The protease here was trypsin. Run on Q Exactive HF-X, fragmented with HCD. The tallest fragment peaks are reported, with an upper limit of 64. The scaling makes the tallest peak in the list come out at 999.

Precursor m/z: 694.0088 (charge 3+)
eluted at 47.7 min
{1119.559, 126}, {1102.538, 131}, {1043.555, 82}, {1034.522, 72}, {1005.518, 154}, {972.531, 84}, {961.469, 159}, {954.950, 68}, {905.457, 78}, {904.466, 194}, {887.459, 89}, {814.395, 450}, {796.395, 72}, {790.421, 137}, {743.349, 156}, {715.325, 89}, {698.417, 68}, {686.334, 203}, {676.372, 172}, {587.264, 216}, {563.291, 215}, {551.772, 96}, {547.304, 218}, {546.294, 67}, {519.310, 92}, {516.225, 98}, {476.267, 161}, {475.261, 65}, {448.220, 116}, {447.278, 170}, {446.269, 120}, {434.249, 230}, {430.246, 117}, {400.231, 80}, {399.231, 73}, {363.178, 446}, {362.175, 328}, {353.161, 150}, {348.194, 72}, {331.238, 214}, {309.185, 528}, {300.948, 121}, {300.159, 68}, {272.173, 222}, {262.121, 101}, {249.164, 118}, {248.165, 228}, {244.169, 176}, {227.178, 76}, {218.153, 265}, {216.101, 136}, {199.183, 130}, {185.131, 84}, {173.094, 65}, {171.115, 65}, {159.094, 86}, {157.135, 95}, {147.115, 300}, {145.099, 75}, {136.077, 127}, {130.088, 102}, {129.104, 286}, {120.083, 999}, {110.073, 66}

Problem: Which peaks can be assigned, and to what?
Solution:
imm. F 120.083
b8 814.395
b7-H2O^2+ 363.178
y1 147.115
y1-H2O 129.104
y3 434.249
y2 248.165
b5 587.264
y4 563.291
b6 686.334
y7 904.466
y5 676.372
b9 961.469
b7 743.349
y8 1005.518
b3 353.161
y6 790.421
b2 216.101
y9-NH3 1102.538
imm. Y 136.077
y9 1119.559
y1-NH3 130.088
internal FN 262.121
b4 516.225
y9-NH3^2+ 551.772
imm. W 159.094
b8-H2O 796.395
imm. H 110.073
internal AV 171.115

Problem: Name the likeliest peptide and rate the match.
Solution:
  TNHYAVGAFNTNNLEWTK 0.99

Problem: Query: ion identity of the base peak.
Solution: That's imm. F at m/z 120.083, in other words the immonium ion of phenylalanine.